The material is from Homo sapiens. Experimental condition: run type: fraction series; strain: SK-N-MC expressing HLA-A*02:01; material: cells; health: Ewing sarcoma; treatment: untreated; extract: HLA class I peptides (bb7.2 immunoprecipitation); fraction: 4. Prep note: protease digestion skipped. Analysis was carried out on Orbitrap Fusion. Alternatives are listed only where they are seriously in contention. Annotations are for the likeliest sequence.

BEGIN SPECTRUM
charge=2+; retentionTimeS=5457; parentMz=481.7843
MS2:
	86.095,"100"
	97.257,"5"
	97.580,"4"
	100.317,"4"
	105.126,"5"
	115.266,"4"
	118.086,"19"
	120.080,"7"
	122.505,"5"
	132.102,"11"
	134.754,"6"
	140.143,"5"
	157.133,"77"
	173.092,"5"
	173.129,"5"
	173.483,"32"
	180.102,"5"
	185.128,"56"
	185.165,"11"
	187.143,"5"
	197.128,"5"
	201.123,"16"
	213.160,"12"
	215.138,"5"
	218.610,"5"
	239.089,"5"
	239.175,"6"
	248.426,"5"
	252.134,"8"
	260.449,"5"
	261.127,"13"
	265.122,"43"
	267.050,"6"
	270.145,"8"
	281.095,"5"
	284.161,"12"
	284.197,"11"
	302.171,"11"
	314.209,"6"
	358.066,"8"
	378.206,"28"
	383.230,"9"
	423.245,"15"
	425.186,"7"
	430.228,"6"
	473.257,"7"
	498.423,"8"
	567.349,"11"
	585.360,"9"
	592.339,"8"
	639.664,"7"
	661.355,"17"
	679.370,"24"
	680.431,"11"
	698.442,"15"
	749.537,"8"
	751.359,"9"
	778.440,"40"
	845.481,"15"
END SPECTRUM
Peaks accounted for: {"y1": 118.086, "y2": 265.122, "y3": 378.206, "y5": 592.339, "y6": 679.370, "y7": 778.440, "b2": 185.128, "b3": 284.197, "b6": 585.360, "b7": 698.442, "b8": 845.481, "y2-CH4SO": 201.123, "y3-CH4SO": 314.209, "y6-H2O": 661.355, "b6-H2O": 567.349, "b7-H2O": 680.431, "a2": 157.133, "int. LV-CO": 185.165, "int. TI-CO": 187.143, "int. TI-H2O": 197.128, "int. LV": 213.160, "int. TI": 215.138, "int. IM[Oxidation]": 261.127, "int. STI-H2O": 284.161, "int. STI": 302.171, "imm(L/I)": 86.095}
Best match: ALVSTIIM[Oxidation]V
Estimated probability: 99%
Modified residues: oxidation on M8
Explained intensity: 71%
Backbone bonds with an ion: 6 of 8
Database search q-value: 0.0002